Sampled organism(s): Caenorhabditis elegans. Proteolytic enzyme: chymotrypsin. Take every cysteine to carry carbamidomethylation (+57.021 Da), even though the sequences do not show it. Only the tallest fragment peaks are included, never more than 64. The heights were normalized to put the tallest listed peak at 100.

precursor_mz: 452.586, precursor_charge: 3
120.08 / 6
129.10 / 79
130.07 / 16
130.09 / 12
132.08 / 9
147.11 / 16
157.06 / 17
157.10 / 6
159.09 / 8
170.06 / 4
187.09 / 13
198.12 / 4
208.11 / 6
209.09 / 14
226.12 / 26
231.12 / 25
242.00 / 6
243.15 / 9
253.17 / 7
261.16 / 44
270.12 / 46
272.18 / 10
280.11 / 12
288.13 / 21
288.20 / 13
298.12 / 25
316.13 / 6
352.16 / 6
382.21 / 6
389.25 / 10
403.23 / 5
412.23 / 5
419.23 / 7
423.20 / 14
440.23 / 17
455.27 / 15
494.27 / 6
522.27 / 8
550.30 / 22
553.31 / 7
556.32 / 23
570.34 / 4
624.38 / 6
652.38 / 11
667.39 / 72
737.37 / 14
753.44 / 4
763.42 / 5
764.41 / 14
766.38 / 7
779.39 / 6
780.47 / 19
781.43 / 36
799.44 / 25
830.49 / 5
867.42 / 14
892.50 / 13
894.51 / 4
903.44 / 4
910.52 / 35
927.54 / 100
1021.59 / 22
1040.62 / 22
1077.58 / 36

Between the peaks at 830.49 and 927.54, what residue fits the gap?
The distance between the peaks is 97.05, which fits the residue mass of proline (P), 97.05.

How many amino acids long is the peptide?
Residue count: 11.

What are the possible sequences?
EWIPRDAVKNK
Assignment confidence: near certain

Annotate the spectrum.
129.10	y1-H2O+
130.09	y1-NH3+
147.11	y1+
159.09	imm. W
243.15	y2-H2O+
261.16	y2+
288.13	a2+
298.12	b2-H2O+
316.13	b2+
389.25	y3+
440.23	int PRDA
455.27	y8-H2O++
667.39	int PRDAVK
779.39	b6-H2O+
830.49	y7+
910.52	y8-NH3+
927.54	y8+
1040.62	y9+
1077.58	b9-H2O+

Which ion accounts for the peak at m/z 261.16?
That's y2+ at m/z 261.16, in other words the last 2 residues (NK), charge 1+.